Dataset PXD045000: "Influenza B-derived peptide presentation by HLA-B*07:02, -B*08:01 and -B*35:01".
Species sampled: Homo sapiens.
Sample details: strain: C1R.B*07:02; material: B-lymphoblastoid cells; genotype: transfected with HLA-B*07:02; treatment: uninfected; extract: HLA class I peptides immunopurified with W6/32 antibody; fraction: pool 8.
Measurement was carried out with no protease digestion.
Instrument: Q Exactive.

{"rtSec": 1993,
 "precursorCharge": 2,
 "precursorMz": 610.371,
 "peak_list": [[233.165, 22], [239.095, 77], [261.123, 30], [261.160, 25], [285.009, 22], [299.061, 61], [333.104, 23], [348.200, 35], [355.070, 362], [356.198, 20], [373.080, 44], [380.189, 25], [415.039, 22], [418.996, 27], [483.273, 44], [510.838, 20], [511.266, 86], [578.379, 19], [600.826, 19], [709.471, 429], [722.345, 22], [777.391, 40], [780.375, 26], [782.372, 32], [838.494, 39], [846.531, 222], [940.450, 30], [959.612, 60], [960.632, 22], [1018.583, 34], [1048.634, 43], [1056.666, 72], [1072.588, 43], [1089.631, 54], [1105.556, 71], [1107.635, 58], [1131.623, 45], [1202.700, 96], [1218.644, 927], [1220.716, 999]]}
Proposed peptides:
1. YPIHPPRVKL, highly likely, 90%
Modifications: none
Calculated monoisotopic mass: 1218.7237 Da
Share of listed intensity explained: 23%
Bonds covered: 4 of 9
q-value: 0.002
Source protein: Ubiquitin-conjugating enzyme E2 Z (UBE2Z, Q9H832)
Taxon: Homo sapiens
Neutral mass: 1218.727 Da
Peak assignments:
- 261.123: b2
- 348.200: internal PIH
- 356.198: b3-H2O
- 483.273: a4
- 511.266: b4
- 578.379: internal PPRVK
- 709.471: y6
- 846.531: y7
- 959.612: y8
- 1056.666: y9